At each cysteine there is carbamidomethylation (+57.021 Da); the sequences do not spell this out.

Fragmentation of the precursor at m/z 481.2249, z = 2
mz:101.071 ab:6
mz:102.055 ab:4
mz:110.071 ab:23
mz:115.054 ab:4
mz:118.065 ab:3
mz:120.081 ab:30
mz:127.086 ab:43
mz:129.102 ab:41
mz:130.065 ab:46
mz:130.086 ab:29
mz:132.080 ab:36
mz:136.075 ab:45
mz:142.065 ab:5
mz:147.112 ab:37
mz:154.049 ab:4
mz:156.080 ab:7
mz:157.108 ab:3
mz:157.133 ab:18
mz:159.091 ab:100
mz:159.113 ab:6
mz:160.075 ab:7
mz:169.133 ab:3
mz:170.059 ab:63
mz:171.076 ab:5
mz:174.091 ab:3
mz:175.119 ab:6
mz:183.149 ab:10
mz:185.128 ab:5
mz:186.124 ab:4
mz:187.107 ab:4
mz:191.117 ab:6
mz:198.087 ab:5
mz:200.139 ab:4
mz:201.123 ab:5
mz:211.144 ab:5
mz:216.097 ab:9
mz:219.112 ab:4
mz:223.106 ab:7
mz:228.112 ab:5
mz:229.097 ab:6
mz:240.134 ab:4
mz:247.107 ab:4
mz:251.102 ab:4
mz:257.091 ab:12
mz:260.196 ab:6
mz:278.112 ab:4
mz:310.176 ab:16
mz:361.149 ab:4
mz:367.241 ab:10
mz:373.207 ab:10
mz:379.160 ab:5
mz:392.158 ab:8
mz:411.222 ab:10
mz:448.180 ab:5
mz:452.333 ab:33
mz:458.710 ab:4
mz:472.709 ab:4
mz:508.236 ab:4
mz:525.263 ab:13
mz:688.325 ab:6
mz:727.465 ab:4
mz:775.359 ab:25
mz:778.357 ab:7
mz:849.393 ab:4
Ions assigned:
m/z 159.091: immonium W
m/z 136.075: immonium Y
m/z 129.102: y1-H2O
m/z 147.112: y1
m/z 130.086: y1-NH3
m/z 775.359: y6
m/z 310.176: y2
m/z 525.263: y4
m/z 411.222: y3
m/z 688.325: y5
m/z 379.160: internal YNT
m/z 361.149: internal YNT-H2O
m/z 508.236: y4-NH3
m/z 472.709: precursor-NH3++
Assignment: WSYNTYK
Chance of being right: 0.99
Mods: none | Elemental formula: C46H60N10O13 | Calculated mass: 960.4341 Da | Error: +1.2 ppm | Explained intensity: 39% | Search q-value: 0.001 | Precursor neutral mass: 960.435 Da | Residues whose order the peaks leave open: none

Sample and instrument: The proteins underwent trypsin digestion. The instrument was Q Exactive, and the fragmentation method was HCD.